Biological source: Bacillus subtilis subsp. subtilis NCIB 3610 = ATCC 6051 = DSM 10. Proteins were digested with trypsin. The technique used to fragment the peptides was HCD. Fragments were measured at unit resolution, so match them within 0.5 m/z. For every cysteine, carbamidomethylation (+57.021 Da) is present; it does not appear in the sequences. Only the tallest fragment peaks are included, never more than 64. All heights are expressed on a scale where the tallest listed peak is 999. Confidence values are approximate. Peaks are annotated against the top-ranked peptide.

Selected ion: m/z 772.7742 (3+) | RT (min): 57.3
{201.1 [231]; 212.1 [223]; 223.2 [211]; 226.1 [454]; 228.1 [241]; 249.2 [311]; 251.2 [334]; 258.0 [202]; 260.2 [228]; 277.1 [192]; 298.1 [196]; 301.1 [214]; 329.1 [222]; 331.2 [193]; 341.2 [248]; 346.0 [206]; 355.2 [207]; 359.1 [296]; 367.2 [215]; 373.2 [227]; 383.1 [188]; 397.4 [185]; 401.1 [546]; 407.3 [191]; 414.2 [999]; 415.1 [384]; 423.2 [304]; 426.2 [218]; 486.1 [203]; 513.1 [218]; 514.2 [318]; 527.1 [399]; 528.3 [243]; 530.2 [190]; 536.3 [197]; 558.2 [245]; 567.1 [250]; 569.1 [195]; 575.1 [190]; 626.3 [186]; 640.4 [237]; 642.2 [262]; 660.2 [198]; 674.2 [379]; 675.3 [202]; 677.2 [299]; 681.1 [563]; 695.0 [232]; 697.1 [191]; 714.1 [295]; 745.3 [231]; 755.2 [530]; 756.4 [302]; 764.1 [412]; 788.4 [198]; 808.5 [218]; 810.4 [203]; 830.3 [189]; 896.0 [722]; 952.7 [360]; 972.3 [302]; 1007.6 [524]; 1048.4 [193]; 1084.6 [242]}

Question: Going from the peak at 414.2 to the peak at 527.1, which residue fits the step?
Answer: Between the peaks lies a gap of 112.9, matching leucine or isoleucine (L/I), for which the residue mass is 113.1.

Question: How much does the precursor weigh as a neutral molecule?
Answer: Neutral mass: 2315.301 Da; formula: (m/z − 1.00728) × 3.

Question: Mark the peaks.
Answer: [(414.2, "b3"), (681.1, "y17^3"), (1007.6, "y8"), (527.1, "b4"), (415.1, "b3 M+1"), (249.2, "a2"), (423.2, "y3"), (1084.6, "b9"), (640.4, "b5"), (695.0, "b12-18^2"), (260.2, "y2"), (212.1, "y3^2"), (486.1, "b8^2"), (788.4, "y13^2"), (536.3, "y4"), (277.1, "b2")]

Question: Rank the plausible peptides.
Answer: {"IYHLLTDDLPKPNFIIYIK": "99%"}

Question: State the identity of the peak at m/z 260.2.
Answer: The ion y2 gives the peak at m/z 260.2; it corresponds to the last 2 residues (IK), charge 1+.

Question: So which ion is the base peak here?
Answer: Ion b3 is the peak at m/z 414.2: the first 3 residues (IYH), charge 1+.